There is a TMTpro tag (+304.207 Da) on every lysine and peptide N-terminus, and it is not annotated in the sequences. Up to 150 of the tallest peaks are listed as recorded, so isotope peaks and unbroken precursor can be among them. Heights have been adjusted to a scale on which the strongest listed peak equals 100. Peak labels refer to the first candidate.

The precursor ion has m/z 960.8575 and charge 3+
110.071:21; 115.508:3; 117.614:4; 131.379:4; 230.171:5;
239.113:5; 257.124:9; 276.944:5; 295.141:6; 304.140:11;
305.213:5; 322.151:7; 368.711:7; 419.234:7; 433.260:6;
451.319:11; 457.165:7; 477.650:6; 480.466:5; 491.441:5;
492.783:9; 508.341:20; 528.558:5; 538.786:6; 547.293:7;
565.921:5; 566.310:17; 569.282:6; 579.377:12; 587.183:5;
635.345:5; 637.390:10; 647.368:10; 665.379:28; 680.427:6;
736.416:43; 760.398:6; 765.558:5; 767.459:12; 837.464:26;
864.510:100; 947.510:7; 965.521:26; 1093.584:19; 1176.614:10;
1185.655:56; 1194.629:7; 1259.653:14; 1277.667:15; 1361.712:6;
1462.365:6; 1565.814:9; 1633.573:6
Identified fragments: 110.071 (H immonium), 257.124 (internal QQ), 304.140 (internal PSH-H2O), 305.213 (whole tag), 322.151 (internal PSH), 451.319 (y1), 508.341 (y2), 566.310 (b3), 579.377 (y3), 647.368 (b4-H2O), 665.379 (b4), 680.427 (y4), 736.416 (b5), 767.459 (y5), 837.464 (b6), 864.510 (y6), 947.510 (b7-H2O), 965.521 (b7), 1093.584 (b8), 1176.614 (b9-H2O), 1185.655 (y9), 1194.629 (b9), 1277.667 (b10-H2O)
Match: SSSVATQQTTLSSIPSHPSTAGK (prob. 0.99)
Mods: only the fixed ones; Molecular formula: C110[13C]14H208N30[15N]4O43; Precursor mass error: +0.7 ppm; Explained intensity: 72%; Bonds covered: 14 of 22; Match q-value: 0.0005

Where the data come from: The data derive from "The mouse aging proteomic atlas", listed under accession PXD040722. Sample organism: Mus musculus. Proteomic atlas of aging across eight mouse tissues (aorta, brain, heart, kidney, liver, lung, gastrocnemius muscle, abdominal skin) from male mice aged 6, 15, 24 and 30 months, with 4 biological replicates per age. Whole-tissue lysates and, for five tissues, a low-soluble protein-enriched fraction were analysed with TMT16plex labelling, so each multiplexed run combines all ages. Digestion protease: trypsin. The experiment used Orbitrap Fusion Lumos as its mass spectrometer.